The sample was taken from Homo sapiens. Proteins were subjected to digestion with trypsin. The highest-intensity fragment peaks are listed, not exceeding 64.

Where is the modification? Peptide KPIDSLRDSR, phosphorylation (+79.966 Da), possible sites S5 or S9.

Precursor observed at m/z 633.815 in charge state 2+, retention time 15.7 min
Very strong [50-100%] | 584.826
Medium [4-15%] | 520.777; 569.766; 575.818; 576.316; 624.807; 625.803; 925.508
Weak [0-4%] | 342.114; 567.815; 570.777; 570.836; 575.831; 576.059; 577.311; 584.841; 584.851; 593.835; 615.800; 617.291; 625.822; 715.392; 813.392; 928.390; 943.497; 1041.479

The fragment evidence, y2 at 342.114 and b8 at 925.508, agrees with S9 but not with S5. Localized to S9: KPIDSLRDS[Phospho]R.

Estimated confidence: high
Labelled peaks:
y2	342.11
y7	928.39
y8	1041.48
y9^2	569.77
b8	925.51
y6-H3PO4	715.39
y8-H3PO4	943.50
y9-H3PO4^2	520.78
precursor-H3PO4^2	584.83
precursor-H2O^2	624.81